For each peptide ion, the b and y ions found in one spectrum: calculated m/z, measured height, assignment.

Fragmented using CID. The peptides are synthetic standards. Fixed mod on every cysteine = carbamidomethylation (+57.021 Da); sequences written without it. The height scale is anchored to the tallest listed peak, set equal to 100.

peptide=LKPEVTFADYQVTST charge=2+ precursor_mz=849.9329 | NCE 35
242.186	4	b2
308.145	7	y3
407.214	10	y4
468.282	4	b4
501.269	2	b9(2+)
535.272	10	y5
567.350	24	b5
582.800	2	b10(2+)
646.830	13	b11(2+)
668.398	23	b6
696.364	15	b12(2+)
698.336	19	y6
746.888	59	b13(2+)
790.404	53	b14(2+)
793.391	5	y14(2+)
813.362	9	y7
815.466	33	b7
884.400	12	y8
886.503	36	b8
1001.530	41	b9
1031.468	12	y9
1132.516	26	y10
1164.594	31	b10
1231.584	6	y11
1292.652	44	b11
1391.721	100	b12
1457.679	89	y13
1492.768	10	b13

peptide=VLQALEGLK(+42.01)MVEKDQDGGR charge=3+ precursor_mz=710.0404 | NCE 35
213.160	3	b2
289.162	4	y3
341.218	8	b3
388.188	5	y7(2+)
404.189	4	y4
412.255	7	b4
452.710	4	y8(2+)
497.800	3	b9(2+)
502.244	7	y9(2+)
525.340	10	b5
532.247	2	y5
567.764	11	y10(2+)
647.274	4	y6
652.817	15	y11(2+)
654.382	13	b6
677.376	9	b12(2+)
737.870	56	y13(2+)
798.937	4	b14(2+)
802.391	52	y14(2+)
824.488	4	b8
858.933	33	y15(2+)
894.451	62	y16(2+)
920.480	2	b16(2+)
958.481	100	y17(2+)
994.593	4	b9
1015.023	5	y18(2+)
1125.634	3	b10
1224.702	2	b11
1353.745	2	b12

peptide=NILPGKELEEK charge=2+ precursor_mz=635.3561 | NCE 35
228.134	12	b2
276.155	5	y2
324.166	3	y5(2+)
341.218	21	b3
465.251	11	y8(2+)
518.282	2	y4
521.793	49	y9(2+)
578.335	3	y10(2+)
647.325	1	y5
752.430	1	b7
775.420	1	y6
832.441	4	y7
929.494	100	y8
994.557	6	b9
1042.578	17	y9
1123.599	2	b10

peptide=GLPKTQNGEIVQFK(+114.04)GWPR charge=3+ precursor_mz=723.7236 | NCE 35
258.140	1	y4(2+)
272.172	40	y2
379.209	1	y5(2+)
396.261	2	b4
452.743	11	y6(2+)
458.251	19	y3
463.241	5	b9(2+)
497.308	7	b5
515.273	56	y4
516.772	23	y7(2+)
519.783	8	b10(2+)
566.307	21	y8(2+)
569.317	12	b11(2+)
622.849	14	y9(2+)
625.367	7	b6
633.346	13	b12(2+)
687.370	11	y10(2+)
706.880	23	b13(2+)
715.881	14	y11(2+)
739.410	5	b7
757.410	27	y5
772.902	2	y12(2+)
796.431	4	b8
827.949	40	b14(2+)
836.931	5	y13(2+)
856.460	15	b15(2+)
887.455	11	y14(2+)
904.479	40	y6
925.474	20	b9
949.500	100	b16(2+)
951.503	8	y15(2+)
998.026	7	b17(2+)
1000.029	10	y16(2+)
1032.537	38	y7
1038.558	19	b10
1056.571	5	y17(2+)
1131.606	14	y8
1137.626	14	b11
1244.690	4	y9
1265.685	6	b12
1412.753	4	b13

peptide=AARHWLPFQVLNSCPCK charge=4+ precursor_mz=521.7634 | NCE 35
202.602	2	y3(2+)
282.617	2	y4(2+)
311.664	2	b5(2+)
326.133	5	y5(2+)
327.180	2	b8(3+)
368.206	34	b6(2+)
369.866	21	b9(3+)
383.155	15	y6(2+)
402.889	45	b10(3+)
404.196	24	y3
416.732	1	b7(2+)
436.242	2	b4
439.697	8	y7(2+)
440.584	95	b11(3+)
478.598	43	b12(3+)
489.231	4	y8(2+)
490.267	8	b8(2+)
507.609	43	b13(3+)
554.296	66	b9(2+)
560.952	5	b14(3+)
564.227	12	y4
595.957	2	y14(3+)
603.830	100	b10(2+)
622.321	1	b5
646.647	11	b16(3+)
647.991	2	y15(3+)
651.259	20	y5
660.372	29	b11(2+)
675.321	5	y11(2+)
717.394	16	b12(2+)
735.405	6	b6
760.910	2	b13(2+)
765.302	62	y6
832.458	2	b7
840.925	4	b14(2+)
878.386	5	y7